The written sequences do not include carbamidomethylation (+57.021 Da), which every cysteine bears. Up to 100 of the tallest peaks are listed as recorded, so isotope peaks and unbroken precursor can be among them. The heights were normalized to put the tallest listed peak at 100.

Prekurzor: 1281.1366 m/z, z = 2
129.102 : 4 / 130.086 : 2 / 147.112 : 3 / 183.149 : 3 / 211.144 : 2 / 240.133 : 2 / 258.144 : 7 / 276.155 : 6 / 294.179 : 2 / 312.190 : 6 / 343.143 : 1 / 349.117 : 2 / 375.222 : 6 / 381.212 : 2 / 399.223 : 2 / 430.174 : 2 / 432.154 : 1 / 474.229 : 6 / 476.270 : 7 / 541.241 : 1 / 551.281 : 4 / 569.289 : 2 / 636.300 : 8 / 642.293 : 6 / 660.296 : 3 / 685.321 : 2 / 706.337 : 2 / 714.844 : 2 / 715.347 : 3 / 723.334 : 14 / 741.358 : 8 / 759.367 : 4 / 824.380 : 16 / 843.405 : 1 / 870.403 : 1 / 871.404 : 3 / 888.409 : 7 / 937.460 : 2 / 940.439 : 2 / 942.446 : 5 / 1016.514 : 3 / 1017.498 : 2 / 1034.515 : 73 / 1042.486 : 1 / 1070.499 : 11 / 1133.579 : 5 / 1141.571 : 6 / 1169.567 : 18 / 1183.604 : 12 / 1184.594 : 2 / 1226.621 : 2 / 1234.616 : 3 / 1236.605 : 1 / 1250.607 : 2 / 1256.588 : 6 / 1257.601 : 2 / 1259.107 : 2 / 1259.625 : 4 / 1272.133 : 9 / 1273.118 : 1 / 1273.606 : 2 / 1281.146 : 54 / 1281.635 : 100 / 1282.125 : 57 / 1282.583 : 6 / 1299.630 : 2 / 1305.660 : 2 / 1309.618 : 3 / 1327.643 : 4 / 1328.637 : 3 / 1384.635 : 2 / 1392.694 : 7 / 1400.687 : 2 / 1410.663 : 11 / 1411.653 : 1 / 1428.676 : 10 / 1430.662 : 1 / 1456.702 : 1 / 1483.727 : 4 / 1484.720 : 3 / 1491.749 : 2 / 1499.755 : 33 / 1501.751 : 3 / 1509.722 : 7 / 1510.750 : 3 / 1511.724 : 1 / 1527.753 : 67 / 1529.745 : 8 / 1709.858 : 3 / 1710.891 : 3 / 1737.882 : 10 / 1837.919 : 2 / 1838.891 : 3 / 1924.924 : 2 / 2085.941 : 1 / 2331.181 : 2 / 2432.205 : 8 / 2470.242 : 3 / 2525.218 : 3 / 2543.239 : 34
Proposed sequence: ETSRPNWAQVSATVPITSCTVEK [near certain]
Modified residues: only the fixed ones
Calculated mass: 2560.2592 Da
Precursor mass error: -0.2 ppm
Matched intensity: 53%
Protein: Titin (Ttn, A2ASS6)
Species: Mus musculus
Measured neutral mass: 2560.259 Da
Order not fixed by the main ion series: S3-R4, P5-N6
Fragment ions: 1034.52 [y9]; 1527.75 [b14]; 1499.76 [a14]; 1169.57 [b10]; 824.38 [y7]; 723.33 [y6]; 1410.66 [b13-H2O]; 1070.50 [b9]; 1737.88 [b16]; 1428.68 [b13]; 1272.13 [parent-H2O^2]; 636.30 [y5]; 2432.21 [y22]; 1509.72 [b14-H2O]; 476.27 [y4]; 258.14 [y2-H2O]; 1392.69 [y13]; 1141.57 [a10]; 375.22 [y3]; 276.16 [y2]; 474.23 [b4]; 312.19 [int(PIT)]; 1256.59 [b11]; 1133.58 [y10]; 942.45 [b8]; 1327.64 [b12]; 129.10 [y1-H2O]; 1328.64 [b12 isotope]; 147.11 [y1]; 183.15 [int(PI-CO)]; 871.40 [b7]; 1016.51 [y9-H2O]; 1309.62 [b12-H2O]; 1234.62 [y11]; 660.30 [int(PITSCT)]; 211.14 [int(PI)]; 2331.18 [y21]; 706.34 [b13-NH3^2]; 1400.69 [a13]; 294.18 [int(PIT-H2O)]; 1017.50 [y9-NH3]; 1257.60 [b11 isotope]; 1305.66 [y12]; 685.32 [b6]; 937.46 [y8]; 399.22 [int(PITS)]; 349.12 [int(TSC)]; 714.84 [b13^2]; 1491.75 [y14]; 130.09 [y1-NH3]; 843.41 [a7]

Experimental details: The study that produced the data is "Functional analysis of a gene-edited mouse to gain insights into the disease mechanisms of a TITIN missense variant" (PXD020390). Derived from Mus musculus. Experimental condition: material: heart. Digestion of the proteins employed trypsin. The instrument was Q Exactive.